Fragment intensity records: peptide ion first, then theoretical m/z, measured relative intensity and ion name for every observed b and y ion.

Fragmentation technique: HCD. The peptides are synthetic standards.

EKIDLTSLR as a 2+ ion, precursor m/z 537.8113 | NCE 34
175.119(11) <y1+>
258.145(8) <b2+>
288.203(3) <y2+>
371.229(16) <b3+>
375.235(10) <y3+>
473.290(13) <y8++>
476.283(32) <y4+>
486.256(3) <b4+>
589.367(49) <y5+>
599.340(1) <b5+>
704.394(97) <y6+>
817.478(100) <y7+>

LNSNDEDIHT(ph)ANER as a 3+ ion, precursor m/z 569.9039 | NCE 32
175.119(29) <y1+>
228.134(68) <b2+>
304.162(15) <y2+>
315.166(11) <b3+>
404.161(50) <y6++>
418.204(31) <y3+>
460.703(45) <y7++>
489.242(43) <y4+>
518.216(19) <y8++>
582.738(21) <y9++>
640.251(42) <y10++>
670.256(22) <y5+>
697.273(26) <y11++>
702.775(11) <b12++>
740.789(100) <y12++>
797.810(40) <y13++>
807.315(31) <y6+>
920.399(20) <y7+>
1035.426(16) <y8+>

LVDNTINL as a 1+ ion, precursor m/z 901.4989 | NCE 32
213.160(40) <b2+>
246.145(24) <y2+>
328.187(35) <b3+>
359.229(7) <y3+>
442.230(22) <b4+>
543.277(100) <b5+>
656.361(12) <b6+>
770.404(10) <b7+>

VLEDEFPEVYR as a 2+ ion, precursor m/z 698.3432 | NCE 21
175.119(5) <y1+>
213.160(61) <b2+>
332.177(2) <y5++>
338.182(14) <y2+>
342.202(18) <b3+>
405.711(1) <y6++>
437.251(4) <y3+>
457.229(12) <b4+>
566.293(4) <y4+>
586.272(20) <b5+>
592.267(24) <y9++>
648.809(20) <y10++>
663.346(100) <y5+>
733.340(27) <b6+>
810.414(44) <y6+>
830.393(1) <b7+>
939.457(15) <y7+>
959.436(2) <b8+>
1054.484(38) <y8+>
1058.504(4) <b9+>
1183.527(65) <y9+>
1221.567(2) <b10+>
1296.611(3) <y10+>

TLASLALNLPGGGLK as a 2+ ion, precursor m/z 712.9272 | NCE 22
147.113(4) <y1+>
215.139(30) <b2+>
286.176(19) <b3+>
317.218(2) <y3+>
373.208(14) <b4+>
374.240(3) <y4+>
431.261(3) <y5+>
486.292(19) <b5+>
526.827(3) <y11++>
528.314(82) <y6+>
557.329(26) <b6+>
570.343(6) <y12++>
605.861(22) <y13++>
641.398(25) <y7+>
670.413(13) <b7+>
755.441(74) <y8+>
784.456(11) <b8+>
868.525(77) <y9+>
897.540(31) <b9+>
939.562(100) <y10+>
1052.646(19) <y11+>
1139.678(31) <y12+>
1210.715(32) <y13+>
1278.742(3) <b14+>

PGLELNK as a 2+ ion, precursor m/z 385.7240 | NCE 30
147.113(74) <y1+>
155.081(57) <b2+>
261.156(56) <y2+>
268.166(30) <b3+>
374.240(32) <y3+>
397.208(56) <b4+>
503.282(18) <y4+>
510.292(14) <b5+>
616.366(24) <y5+>
624.335(8) <b6+>
673.388(100) <y6+>

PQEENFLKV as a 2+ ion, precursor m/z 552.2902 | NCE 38
118.086(10) <y1+>
226.119(91) <b2+>
246.181(100) <y2+>
355.161(55) <b3+>
359.265(10) <y3+>
484.204(51) <b4+>
506.334(6) <y4+>
598.247(69) <b5+>
620.377(7) <y5+>
745.315(43) <b6+>
749.419(5) <y6+>
878.462(14) <y7+>
1006.520(9) <y8+>

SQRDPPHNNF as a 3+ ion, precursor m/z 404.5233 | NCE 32
166.086(14) <y1+>
186.603(2) <b3++>
216.098(4) <b2+>
244.117(14) <b4++>
292.643(8) <b5++>
341.169(9) <b6++>
372.199(6) <b3+>
409.699(25) <b7++>
466.720(26) <b8++>
487.226(100) <b4+>
523.742(13) <b9++>
531.231(2) <y4+>
584.279(15) <b5+>
628.284(2) <y5+>
681.331(4) <b6+>
725.337(3) <y6+>
818.390(5) <b7+>